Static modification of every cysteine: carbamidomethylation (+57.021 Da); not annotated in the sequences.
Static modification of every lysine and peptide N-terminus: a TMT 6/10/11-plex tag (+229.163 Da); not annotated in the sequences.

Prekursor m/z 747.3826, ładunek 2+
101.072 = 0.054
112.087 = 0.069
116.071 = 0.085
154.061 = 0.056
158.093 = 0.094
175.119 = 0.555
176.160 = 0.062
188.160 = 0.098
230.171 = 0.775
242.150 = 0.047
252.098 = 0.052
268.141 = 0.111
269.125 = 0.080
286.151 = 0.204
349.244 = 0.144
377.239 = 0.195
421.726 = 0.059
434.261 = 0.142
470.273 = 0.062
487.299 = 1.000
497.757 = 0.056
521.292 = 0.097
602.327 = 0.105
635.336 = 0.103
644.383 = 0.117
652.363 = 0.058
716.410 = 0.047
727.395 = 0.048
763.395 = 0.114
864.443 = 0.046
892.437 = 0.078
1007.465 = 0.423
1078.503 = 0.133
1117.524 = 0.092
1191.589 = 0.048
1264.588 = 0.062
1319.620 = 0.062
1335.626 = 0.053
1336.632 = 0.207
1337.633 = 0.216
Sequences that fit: {"FGSNQEDALQR": 0.99}
Modified residues: only the fixed ones; Elemental formula: C60[13C]4H101N18[15N]O22; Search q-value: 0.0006; Protein match: RRP12-like protein (Rrp12, Q6P5B0); Stretches of unproven order: none
Labelled peaks: [(101.072, "immonium Q"), (112.087, "immonium R-NH3"), (158.093, "y1-NH3+"), (175.119, "y1+"), (230.171, "cleaved tag"), (242.150, "int(LQ)"), (286.151, "y2-NH3+"), (349.244, "a1+"), (377.239, "b1+"), (434.261, "b2+"), (470.273, "y4-NH3+"), (487.299, "y4+"), (521.292, "b3+"), (602.327, "y5+"), (635.336, "b4+"), (763.395, "b5+"), (864.443, "a6+"), (892.437, "b6+"), (1007.465, "b7+"), (1078.503, "b8+"), (1117.524, "y10+"), (1191.589, "b9+")]

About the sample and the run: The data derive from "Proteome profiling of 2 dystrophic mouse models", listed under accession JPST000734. Sample: Mus musculus. Recorded for this sample: strain: C57BL/6 background; material: tibialis anterior muscle; health: mixed: healthy and Duchenne muscular dystrophy models; multiplexed genotypes: wild type, mdx, mdx52 (3 mice each); fraction: IEF fraction 37. For digestion, trypsin was used. The spectra come from Q Exactive, and fragmentation was by HCD.